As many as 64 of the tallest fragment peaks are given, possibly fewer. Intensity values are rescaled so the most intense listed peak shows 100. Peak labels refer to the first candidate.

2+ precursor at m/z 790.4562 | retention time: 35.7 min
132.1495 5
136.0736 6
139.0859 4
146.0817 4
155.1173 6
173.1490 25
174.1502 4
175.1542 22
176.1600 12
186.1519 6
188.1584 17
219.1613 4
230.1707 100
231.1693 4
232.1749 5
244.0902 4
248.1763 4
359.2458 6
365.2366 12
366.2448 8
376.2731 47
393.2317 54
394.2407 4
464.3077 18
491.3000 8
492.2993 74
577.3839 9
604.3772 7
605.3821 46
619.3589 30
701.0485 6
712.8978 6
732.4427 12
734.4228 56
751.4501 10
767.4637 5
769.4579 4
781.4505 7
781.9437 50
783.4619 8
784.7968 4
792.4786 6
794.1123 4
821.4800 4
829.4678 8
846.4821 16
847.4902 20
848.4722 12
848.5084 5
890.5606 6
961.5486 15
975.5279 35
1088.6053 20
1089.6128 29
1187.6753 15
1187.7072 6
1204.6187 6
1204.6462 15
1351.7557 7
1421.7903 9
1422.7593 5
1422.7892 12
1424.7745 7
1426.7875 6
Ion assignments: 136.0736: imm(Y) | 230.1707: intact tag | 244.0902: internal EN | 359.2458: y1-NH3 | 365.2366: a1 | 376.2731: y1 | 393.2317: b1 | 464.3077: a2 | 491.3000: y2 | 492.2993: b2 | 577.3839: a3 | 605.3821: b3 | 619.3589: y3 | 732.4427: y4 | 734.4228: b4 | 781.4505: prec-H2O++ | 781.9437: prec-NH3++ | 829.4678: y5-NH3 | 846.4821: y5 | 848.4722: b5 | 961.5486: b6 | 975.5279: y6 | 1088.6053: y7 | 1089.6128: b7 | 1187.6753: y8 | 1204.6462: b8
Suggested sequence: [TMT6plex]-YVIENLQDK[TMT6plex] [firm, 99%]
PTMs: a TMT 6/10/11-plex tag on the N-terminus and a TMT 6/10/11-plex tag on K9 | Calculated mass: 1578.9023 Da | Precursor error: -2.8 ppm | Intensity explained: 71% | Cleavages seen: 8 of 8 | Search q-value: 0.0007 | Source protein: Nucleoside phosphorylase domain-containing protein (HaLaN_06738, A0A699YWQ2) | Protein positions: 90-98 | Neutral mass: 1578.898 Da

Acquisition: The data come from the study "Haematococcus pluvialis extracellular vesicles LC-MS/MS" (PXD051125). Sample details: organism: Haematococcus pluvialis; material: extracellular vesicles from culture medium; treatment: high light (350 µmol/m2/s) and sodium acetate (45 mM) stress; extract: exosome protein extraction kit, tryptic peptides; method: TMT labelling, HPLC fractionation, LC-MS/MS. Proteins were cut into peptides with trypsin.